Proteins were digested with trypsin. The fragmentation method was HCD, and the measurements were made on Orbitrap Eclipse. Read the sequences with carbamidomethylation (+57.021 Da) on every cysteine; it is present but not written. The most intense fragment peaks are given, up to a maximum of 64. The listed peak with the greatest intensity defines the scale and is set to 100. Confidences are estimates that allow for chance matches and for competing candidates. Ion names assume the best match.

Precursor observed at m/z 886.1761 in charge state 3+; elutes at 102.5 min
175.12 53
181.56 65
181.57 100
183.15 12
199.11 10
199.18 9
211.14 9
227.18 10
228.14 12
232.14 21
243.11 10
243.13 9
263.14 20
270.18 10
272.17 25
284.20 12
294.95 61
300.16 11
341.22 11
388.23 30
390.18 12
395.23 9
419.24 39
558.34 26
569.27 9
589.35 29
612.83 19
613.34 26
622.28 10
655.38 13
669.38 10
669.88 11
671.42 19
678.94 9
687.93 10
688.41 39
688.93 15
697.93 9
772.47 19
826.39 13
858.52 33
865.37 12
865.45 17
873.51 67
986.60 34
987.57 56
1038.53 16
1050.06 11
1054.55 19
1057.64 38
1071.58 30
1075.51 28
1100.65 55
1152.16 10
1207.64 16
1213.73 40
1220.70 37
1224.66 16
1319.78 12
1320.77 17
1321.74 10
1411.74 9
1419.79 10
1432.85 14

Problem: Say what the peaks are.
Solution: 175.12: y1 +R, 232.14: y2 +G, 388.23: y4 +GV, 558.34: y5 +K[Acetyl], 671.42: y6 +I, 772.47: y7 +T, 873.51: y8 +T, 986.60: y9 +L, 1057.64: y10 +A, 1220.70: y11 +Y, 1319.78: y12 +V, 1432.85: y13 +I, 858.52: y15++ +IK[Acetyl], 227.18: b2 +LL, 341.22: b3 +N, 655.38: b6 +TNV, 1054.55: b10, 1224.66: b11 +K[Acetyl], 612.83: b11++, 669.38: b12++ +I, 1207.64: b11-NH3, 1419.79: b13-NH3, 199.18: a2, 613.34: b11++ iso1, 669.88: b12++ iso1

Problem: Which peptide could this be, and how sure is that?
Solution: LLNTNVDGNIK[Acetyl]IVYALTTIK[Acetyl]GVGR
Match probability: 90%

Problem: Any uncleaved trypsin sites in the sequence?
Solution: No site was missed.

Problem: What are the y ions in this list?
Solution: y1, y2, y4, y5, y6, y7, y8, y9, y10, y11, y12, y13 and y15.